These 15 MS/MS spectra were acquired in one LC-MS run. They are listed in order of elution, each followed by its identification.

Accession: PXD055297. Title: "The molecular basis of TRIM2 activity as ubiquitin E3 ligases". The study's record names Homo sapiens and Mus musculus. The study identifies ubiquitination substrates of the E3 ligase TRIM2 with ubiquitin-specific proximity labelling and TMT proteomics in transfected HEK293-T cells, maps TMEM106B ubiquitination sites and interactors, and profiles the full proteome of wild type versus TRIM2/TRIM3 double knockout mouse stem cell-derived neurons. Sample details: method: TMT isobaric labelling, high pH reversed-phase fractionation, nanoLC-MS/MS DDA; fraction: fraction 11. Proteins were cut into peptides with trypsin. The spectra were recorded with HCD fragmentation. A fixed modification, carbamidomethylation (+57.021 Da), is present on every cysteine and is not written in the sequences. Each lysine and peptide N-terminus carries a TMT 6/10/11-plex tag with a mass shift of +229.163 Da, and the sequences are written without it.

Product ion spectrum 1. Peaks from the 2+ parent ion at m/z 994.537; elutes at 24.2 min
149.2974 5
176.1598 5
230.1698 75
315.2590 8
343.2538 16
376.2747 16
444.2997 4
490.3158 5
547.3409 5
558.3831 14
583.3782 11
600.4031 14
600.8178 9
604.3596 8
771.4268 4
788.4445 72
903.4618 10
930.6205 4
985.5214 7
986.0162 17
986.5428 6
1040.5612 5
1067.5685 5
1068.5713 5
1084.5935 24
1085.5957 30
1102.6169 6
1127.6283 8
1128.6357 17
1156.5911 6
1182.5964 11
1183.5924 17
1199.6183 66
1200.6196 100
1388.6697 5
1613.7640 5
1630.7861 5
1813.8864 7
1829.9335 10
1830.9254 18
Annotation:
y(1) +K	376.27
y(2) +N	490.32
y(3) +G	547.34
y(4) +G	604.36
y(6) +PS	788.44
y(7) +D	903.46
b(1) +I	343.25
b(2) +T	444.30
b(3) +R	600.40
b(8)	1084.59
b(9) +D	1199.62
b(3)-NH3	583.38
b(8)-NH3	1067.57
b(9)-NH3	1182.60
a(1)	315.26
precursor-NH3^2	985.52
cleaved tag	230.17
precursor-NH3^2 M+1	986.02
b(8)-NH3 M+1	1068.57
b(8) M+1	1085.60
b(9)-NH3 M+1	1183.59
b(9) M+1	1200.62
Possible peptides:
1. ITRPGNTDDPSGGNK with an M+1 precursor 99%
Calculated monoisotopic mass: 1986.0536 Da | Intensity explained: 79%

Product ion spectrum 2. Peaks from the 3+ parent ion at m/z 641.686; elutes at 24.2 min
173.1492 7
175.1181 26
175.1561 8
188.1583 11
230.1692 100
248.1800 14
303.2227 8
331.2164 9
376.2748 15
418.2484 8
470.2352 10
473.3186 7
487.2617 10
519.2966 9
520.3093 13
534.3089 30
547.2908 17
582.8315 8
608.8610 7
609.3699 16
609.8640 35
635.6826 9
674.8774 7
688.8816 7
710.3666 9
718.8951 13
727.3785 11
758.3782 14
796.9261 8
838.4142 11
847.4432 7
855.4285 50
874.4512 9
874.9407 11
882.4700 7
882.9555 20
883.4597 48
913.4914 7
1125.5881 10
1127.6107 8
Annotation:
y(1) +R	175.12
y(4) +PSQ	487.26
y(7) +PSS	758.38
y(8) +P	855.43
b(1) +T	331.22
b(2) +S	418.25
b(3) +E	547.29
b(5)^2 +YK	534.31
b(6)^2 +P	582.83
b(8)^2 +PS	674.88
y(4)-NH3	470.24
a(1)	303.22
a(3)	519.30
cleaved tag	230.17
Possible peptides:
1. TSEYKPPSSPSQR with an M+1 precursor 99%
Calculated monoisotopic mass: 1921.0311 Da | Intensity explained: 48%

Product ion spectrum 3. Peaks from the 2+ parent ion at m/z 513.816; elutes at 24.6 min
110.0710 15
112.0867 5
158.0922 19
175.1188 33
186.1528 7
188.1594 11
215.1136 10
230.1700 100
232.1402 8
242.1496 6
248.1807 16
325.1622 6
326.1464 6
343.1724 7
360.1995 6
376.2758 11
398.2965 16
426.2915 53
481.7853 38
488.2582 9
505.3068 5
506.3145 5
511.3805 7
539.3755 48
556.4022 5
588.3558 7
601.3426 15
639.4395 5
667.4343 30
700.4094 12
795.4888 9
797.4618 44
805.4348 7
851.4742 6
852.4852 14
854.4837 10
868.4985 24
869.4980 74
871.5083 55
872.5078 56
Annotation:
y(1) +R	175.12
y(2) +G	232.14
y(3) +Q	360.20
y(4) +Q	488.26
y(5) +L	601.34
y(6) +V	700.41
b(2) +PV	426.29
b(3) +L	539.38
b(4) +Q	667.43
b(5) +Q	795.49
y(1)-NH3	158.09
y(2)-NH3	215.11
y(3)-NH3	343.17
a(2)	398.30
a(3)	511.38
a(4)	639.44
precursor-NH3^2	505.31
Imm-R-NH3	112.09
cleaved tag	230.17
Possible peptides:
1. PVLQQGR 99%
Calculated monoisotopic mass: 1025.6185 Da | Intensity explained: 48%

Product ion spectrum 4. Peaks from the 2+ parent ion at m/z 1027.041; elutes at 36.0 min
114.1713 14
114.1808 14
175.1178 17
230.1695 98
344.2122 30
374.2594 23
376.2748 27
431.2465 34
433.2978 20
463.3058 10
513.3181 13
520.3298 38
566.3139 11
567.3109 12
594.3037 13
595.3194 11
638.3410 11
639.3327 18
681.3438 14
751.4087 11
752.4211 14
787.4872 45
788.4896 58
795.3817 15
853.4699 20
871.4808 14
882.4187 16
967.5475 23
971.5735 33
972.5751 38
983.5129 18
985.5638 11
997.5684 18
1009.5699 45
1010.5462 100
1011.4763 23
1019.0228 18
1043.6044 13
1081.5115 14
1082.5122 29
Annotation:
y(1) +K	376.27
y(2) +S	463.31
y(3) +G	520.33
y(6) +PGL	787.49
y(8) +PS	971.57
b(1) +N	344.21
b(2) +S	431.25
b(3) +Y	594.30
b(4) +S	681.34
b(5) +N	795.38
b(6) +S	882.42
b(8) +QA	1081.51
a(3)	566.31
cleaved tag	230.17
y(6) M+1	788.49
y(8) M+1	972.58
b(8) M+1	1082.51
Possible peptides:
1. NSYSNSQAPSPGLGSK with an M+1 precursor 99%
Calculated monoisotopic mass: 2051.0689 Da | Intensity explained: 52%

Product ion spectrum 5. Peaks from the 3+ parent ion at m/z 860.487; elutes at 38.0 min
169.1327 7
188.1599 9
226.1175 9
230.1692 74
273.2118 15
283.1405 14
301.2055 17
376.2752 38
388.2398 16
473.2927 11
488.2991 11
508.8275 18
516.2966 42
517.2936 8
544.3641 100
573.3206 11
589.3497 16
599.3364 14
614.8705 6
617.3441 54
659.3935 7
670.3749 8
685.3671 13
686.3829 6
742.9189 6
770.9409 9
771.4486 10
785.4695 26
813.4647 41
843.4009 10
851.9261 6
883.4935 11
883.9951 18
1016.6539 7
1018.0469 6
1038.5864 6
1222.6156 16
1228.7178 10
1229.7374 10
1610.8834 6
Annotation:
y(1) +K	376.28
y(3) +PA	544.36
y(4) +D	659.39
y(5) +K	1016.65
y(5)^2	508.83
y(7) +PD	1228.72
y(7)^2	614.87
y(11)^2	770.94
y(13)^2 +PQ	883.49
b(1) +A	301.21
b(2) +S	388.24
b(3) +Q	516.30
b(4) +T	617.34
b(6) +PV	813.46
b(8) +PQ	1038.59
b(16)^2	1018.05
b(4)-H2O	599.34
a(1)	273.21
a(3)	488.30
a(4)	589.35
a(6)	785.47
PQ internal	226.12
PQG internal	283.14
DK internal	473.29
PDKD internal	685.37
cleaved tag	230.17
y(11)^2 M+1	771.45
y(13)^2 M+1	884.00
Possible peptides:
1. ASQTPVPQGPASPDKDPAK with an M+1 precursor 99%
Calculated monoisotopic mass: 2577.4371 Da | Intensity explained: 85%

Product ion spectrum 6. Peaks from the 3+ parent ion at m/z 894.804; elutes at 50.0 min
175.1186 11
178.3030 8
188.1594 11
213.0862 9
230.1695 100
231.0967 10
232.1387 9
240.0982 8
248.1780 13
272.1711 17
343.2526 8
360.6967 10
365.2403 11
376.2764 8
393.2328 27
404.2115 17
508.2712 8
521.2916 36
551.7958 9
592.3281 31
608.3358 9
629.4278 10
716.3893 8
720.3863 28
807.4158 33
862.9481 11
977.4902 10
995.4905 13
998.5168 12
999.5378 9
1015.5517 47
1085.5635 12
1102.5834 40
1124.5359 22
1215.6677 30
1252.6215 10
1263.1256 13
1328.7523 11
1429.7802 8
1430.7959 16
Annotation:
y(1) +R	175.12
y(2) +P	272.17
y(3) +K	629.43
y(6) +PCE	1015.55
y(7) +S	1102.58
y(7)^2	551.80
y(8) +L	1215.67
y(8)^2	608.34
y(9) +L	1328.75
b(1) +Y	393.23
b(2) +Q	521.29
b(3) +A	592.33
b(4) +Q	720.39
b(5) +S	807.42
b(7) +ST	995.49
b(8) +E	1124.54
y(6)-NH3	998.52
y(7)-NH3	1085.56
b(7)-H2O	977.49
a(1)	365.24
TE-H2O internal	213.09
TE internal	231.10
cleaved tag	230.17
Possible peptides:
1. YQAQSSTEQTLLSPCEKPR with an M+1 precursor 99%
Calculated monoisotopic mass: 2680.3896 Da | Intensity explained: 76%

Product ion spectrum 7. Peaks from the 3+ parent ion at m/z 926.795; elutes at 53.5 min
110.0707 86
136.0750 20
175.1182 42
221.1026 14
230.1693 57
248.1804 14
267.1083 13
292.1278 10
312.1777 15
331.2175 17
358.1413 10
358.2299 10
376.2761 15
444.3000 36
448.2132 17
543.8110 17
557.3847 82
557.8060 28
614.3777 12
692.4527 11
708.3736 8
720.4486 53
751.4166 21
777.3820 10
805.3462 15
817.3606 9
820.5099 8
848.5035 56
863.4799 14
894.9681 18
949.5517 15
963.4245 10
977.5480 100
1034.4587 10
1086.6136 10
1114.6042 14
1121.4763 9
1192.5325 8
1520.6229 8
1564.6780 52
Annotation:
y(1) +R	175.12
y(4) +ASD	448.21
y(7) +PME	805.35
y(9) +GT	963.42
y(10) +A	1034.46
y(11) +S	1121.48
y(12) +A	1192.53
y(16)	1564.68
b(1) +T	331.22
b(2) +L	444.30
b(3) +L	557.38
b(4) +Y	720.45
b(5) +Q	848.50
b(6) +E	977.55
b(7) +H	1114.60
b(7)^2	557.81
a(4)	692.45
a(5)	820.51
a(6)	949.55
a(7)	1086.61
EH internal	267.11
YQ internal	292.13
PME internal	358.14
Imm-H	110.07
Imm-Y	136.08
cleaved tag	230.17
Possible peptides:
1. TLLYQEHVPTSSASAGTPMEASDR with an M+1 precursor 99%
Calculated monoisotopic mass: 2776.3541 Da | Intensity explained: 81%

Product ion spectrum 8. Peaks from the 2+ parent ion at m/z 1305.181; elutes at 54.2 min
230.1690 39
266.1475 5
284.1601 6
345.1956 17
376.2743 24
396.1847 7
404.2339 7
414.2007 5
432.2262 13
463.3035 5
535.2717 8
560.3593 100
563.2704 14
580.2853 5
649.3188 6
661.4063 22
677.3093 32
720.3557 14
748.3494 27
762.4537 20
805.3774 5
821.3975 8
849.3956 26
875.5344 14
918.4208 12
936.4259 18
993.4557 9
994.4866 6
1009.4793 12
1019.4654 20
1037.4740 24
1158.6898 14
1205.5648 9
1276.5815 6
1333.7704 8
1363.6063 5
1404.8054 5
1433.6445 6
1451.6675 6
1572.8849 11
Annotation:
y(1) +K	376.27
y(2) +S	463.30
y(3) +P	560.36
y(4) +T	661.41
y(5) +T	762.45
y(6) +L	875.53
y(9) +PSV	1158.69
b(1) +D	345.20
b(2) +S	432.23
b(3) +M	563.27
b(4) +N	677.31
b(5) +A	748.35
b(6) +T	849.40
b(7) +S	936.43
b(8) +T	1037.47
b(10) +PA	1205.56
b(7)-H2O	918.42
b(8)-H2O	1019.47
b(13)-NH3	1433.64
a(2)	404.23
a(3)	535.27
a(4)	649.32
a(5)	720.36
a(6)	821.40
a(8)	1009.48
PSV-H2O internal	266.15
PSV internal	284.16
cleaved tag	230.17
Possible peptides:
1. DSMNATSTPAASSPSVLTTPSK with an M+1 precursor 99%
Calculated monoisotopic mass: 2607.3467 Da | Intensity explained: 87%

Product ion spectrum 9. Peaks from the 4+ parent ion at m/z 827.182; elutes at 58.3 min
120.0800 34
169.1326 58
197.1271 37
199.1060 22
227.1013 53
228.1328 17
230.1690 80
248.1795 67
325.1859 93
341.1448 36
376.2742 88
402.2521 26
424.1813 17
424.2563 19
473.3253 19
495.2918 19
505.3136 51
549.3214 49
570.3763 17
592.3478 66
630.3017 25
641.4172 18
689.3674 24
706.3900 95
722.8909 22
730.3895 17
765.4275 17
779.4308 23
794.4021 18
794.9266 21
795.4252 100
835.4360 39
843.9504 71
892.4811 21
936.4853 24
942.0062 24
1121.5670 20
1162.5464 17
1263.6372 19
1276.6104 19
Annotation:
y(1) +K	376.27
y(2) +E	505.31
y(3) +S	592.35
y(4) +N	706.39
y(5) +E	835.44
y(6) +T	936.49
y(9) +PEN	1276.61
b(13)^2	722.89
b(14)^2 +I	779.43
b(15)^2 +E	843.95
b(16)^2 +P	892.48
b(17)^2 +V	942.01
y(4)-NH3	689.37
y(8)-NH3	1162.55
y(9)-NH3^2	630.30
PV-CO internal	169.13
PV internal	197.13
EP-CO internal	199.11
EP internal	227.10
VQ internal	228.13
PEN internal	341.14
Imm-F	120.08
cleaved tag	230.17
Possible peptides:
1. PVQVAAPSDHGVGIEPVFPENTENSEK 90%
Calculated monoisotopic mass: 3304.6981 Da | Intensity explained: 63%

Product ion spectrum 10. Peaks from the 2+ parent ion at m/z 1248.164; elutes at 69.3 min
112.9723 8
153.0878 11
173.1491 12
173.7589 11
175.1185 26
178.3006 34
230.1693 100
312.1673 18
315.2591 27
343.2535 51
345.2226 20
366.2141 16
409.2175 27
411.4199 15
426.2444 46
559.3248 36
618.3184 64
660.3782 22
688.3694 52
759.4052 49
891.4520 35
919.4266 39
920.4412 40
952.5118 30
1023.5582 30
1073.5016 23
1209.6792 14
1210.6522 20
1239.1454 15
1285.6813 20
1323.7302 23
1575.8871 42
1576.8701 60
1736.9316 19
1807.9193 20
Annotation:
y(1) +R	175.12
y(4) +PPG	426.24
y(9)	952.51
y(10) +A	1023.56
y(12) +SV	1209.68
y(16)	1575.89
b(1) +L	343.25
b(3) +SE	559.32
b(4) +E	688.37
b(5) +A	759.41
b(6) +C	919.43
b(8) +PG	1073.50
b(10) +VL	1285.68
y(3)-NH3	312.17
y(4)-NH3	409.22
a(1)	315.26
a(4)	660.38
precursor-NH3^2	1239.15
cleaved tag	230.17
Possible peptides:
1. LSEEACPGVLSVAPTVTQPPGR with an M+1 precursor 99%
Calculated monoisotopic mass: 2493.3100 Da | Intensity explained: 62%

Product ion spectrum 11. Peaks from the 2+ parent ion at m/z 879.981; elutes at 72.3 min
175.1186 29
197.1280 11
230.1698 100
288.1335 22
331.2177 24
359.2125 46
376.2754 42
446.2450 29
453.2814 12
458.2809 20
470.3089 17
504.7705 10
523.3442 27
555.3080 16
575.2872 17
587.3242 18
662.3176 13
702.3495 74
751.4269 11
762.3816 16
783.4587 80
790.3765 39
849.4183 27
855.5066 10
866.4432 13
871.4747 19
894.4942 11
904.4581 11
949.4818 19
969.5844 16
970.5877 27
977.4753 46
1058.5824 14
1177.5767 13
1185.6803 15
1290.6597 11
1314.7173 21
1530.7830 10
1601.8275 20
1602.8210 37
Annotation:
y(1) +R	175.12
y(4) +PVV	470.31
y(8)	969.58
b(1) +T	331.22
b(2) +D	446.25
b(3) +E	575.29
b(4) +S	662.32
b(5) +Q	790.38
y(4)-NH3	453.28
y(7)-NH3	855.51
a(5)	762.38
precursor-NH3^2	871.47
cleaved tag	230.17
Possible peptides:
1. TDESQPW(kyn)VLPVVR 85%
Calculated monoisotopic mass: 1757.9515 Da | Intensity explained: 34%

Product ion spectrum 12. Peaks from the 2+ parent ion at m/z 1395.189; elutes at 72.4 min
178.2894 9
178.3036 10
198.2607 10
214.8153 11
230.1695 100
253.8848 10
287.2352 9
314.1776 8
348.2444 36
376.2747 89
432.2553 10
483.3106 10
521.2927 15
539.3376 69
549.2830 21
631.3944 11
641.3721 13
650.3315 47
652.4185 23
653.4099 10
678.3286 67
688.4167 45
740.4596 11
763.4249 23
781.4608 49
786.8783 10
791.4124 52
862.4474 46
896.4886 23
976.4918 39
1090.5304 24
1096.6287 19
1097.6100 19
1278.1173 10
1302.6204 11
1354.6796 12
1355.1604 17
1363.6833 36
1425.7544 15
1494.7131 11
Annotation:
y(1) +K	376.27
y(2) +Y	539.34
y(3) +I	652.42
y(4) +E	781.46
y(5) +D	896.49
b(2) +TW(diox)	549.28
b(3) +E	678.33
b(4) +L	791.41
b(5) +A	862.45
b(6) +N	976.49
b(7) +N	1090.53
a(2)	521.29
a(3)	650.33
cleaved tag	230.17
Possible peptides:
1. TW(diox)ELANNM(ox)QEAQSIDEIYK 85%
Calculated monoisotopic mass: 2788.3631 Da | Intensity explained: 63%

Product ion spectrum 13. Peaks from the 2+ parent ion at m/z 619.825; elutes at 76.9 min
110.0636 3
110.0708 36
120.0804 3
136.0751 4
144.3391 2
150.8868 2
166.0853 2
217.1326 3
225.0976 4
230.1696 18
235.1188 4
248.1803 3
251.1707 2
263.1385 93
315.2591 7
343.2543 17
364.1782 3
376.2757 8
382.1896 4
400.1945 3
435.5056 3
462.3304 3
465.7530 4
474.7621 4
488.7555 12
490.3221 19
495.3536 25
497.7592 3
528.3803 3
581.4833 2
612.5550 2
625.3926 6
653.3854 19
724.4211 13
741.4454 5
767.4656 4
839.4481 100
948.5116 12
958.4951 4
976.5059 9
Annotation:
y(1) +F	166.09
y(2) +P	263.14
y(3) +H	400.19
b(1) +L	343.25
b(2) +F	490.32
b(3) +Y	653.39
b(4) +A	724.42
b(5) +D	839.45
b(6) +H	976.51
b(6)^2	488.76
y(3)-H2O	382.19
b(6)-H2O	958.50
a(1)	315.26
a(2)	462.33
a(3)	625.39
a(6)	948.51
HP internal	235.12
Imm-H	110.07
Imm-F	120.08
Imm-Y	136.08
cleaved tag	230.17
Possible peptides:
1. LFYADHPF 99%
Calculated monoisotopic mass: 1237.6334 Da | Intensity explained: 82%

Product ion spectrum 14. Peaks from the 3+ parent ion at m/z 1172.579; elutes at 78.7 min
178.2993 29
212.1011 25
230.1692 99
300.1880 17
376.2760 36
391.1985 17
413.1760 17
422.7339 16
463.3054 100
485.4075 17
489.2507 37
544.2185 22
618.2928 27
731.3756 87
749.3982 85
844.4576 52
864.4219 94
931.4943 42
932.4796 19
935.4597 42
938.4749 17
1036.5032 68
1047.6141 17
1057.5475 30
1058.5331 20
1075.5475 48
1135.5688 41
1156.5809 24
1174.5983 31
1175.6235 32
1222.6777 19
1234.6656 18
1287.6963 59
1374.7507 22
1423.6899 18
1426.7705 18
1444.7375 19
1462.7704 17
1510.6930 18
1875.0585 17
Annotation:
y(1) +K	376.28
y(2) +S	463.31
y(5) +GND	749.40
y(6) +N(deam)	864.42
y(7) +A	935.46
y(8) +T	1036.50
y(9) +V	1135.57
y(10) +V	1234.67
b(3) +GSD	489.25
b(4) +E	618.29
b(5) +L	731.38
b(6) +L	844.46
b(7) +S	931.49
b(9) +GS	1075.55
b(10) +V	1174.60
b(11) +L	1287.70
b(12) +S	1374.75
b(9)-H2O	1057.55
PN internal	212.10
PNSN internal	413.18
PNSNM internal	544.22
cleaved tag	230.17
Possible peptides:
1. GSDELLSGSVLSSPNSNMSGMVVTAN(deam)GNDSK with an M+2 precursor 90%
Calculated monoisotopic mass: 3512.7016 Da | Intensity explained: 75%

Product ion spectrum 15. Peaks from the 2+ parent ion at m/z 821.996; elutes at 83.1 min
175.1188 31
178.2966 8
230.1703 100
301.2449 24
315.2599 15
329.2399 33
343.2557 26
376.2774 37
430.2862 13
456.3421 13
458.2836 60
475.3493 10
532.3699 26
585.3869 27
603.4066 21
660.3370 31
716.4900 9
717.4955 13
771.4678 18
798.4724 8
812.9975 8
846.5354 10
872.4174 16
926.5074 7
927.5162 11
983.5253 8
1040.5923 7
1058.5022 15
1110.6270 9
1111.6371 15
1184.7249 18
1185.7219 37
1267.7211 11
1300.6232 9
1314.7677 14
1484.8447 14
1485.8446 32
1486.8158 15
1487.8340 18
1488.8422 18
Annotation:
y(1) +K	376.28
y(2) +V	475.35
y(3) +G	532.37
y(4) +A	603.41
y(5) +L	716.49
y(9)	1184.72
b(1) +V	329.24
b(2) +E	458.28
b(6)	926.51
b(8) +LA	1110.63
a(1)	301.24
a(2)	430.29
cleaved tag	230.17
y(5) M+1	717.50
b(6) M+1	927.52
b(8) M+1	1111.64
y(9) M+1	1185.72
Possible peptides:
1. VEPLEELAGVK with an M+1 precursor 99%
Calculated monoisotopic mass: 1640.9755 Da | Intensity explained: 54%